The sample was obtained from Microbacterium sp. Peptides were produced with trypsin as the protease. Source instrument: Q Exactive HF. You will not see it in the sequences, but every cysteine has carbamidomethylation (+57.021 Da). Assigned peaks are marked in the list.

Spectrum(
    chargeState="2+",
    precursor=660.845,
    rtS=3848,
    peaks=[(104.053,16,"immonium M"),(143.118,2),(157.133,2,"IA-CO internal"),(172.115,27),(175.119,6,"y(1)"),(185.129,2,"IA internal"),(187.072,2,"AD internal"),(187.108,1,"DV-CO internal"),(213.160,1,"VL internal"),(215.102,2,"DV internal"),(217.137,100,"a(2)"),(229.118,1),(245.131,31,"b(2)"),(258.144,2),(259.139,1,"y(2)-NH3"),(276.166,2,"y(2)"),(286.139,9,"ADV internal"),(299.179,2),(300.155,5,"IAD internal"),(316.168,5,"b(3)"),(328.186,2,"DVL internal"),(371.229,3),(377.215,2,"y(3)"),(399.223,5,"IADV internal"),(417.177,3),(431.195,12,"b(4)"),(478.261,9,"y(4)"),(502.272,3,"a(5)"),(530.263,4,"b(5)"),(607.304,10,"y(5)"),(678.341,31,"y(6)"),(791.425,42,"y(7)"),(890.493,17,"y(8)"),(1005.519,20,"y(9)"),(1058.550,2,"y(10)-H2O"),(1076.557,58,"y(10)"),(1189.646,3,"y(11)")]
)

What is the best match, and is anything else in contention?
1. MIADVLAETTTR | high

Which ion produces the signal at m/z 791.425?
At m/z 791.425 the ion is y(7), which denotes the last 7 residues (LAETTTR), charge 1+.

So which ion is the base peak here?
The ion at m/z 217.137 is a(2), corresponding to the first 2 residues (MI), charge 1+, minus CO.

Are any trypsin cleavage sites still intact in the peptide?
Count: 0.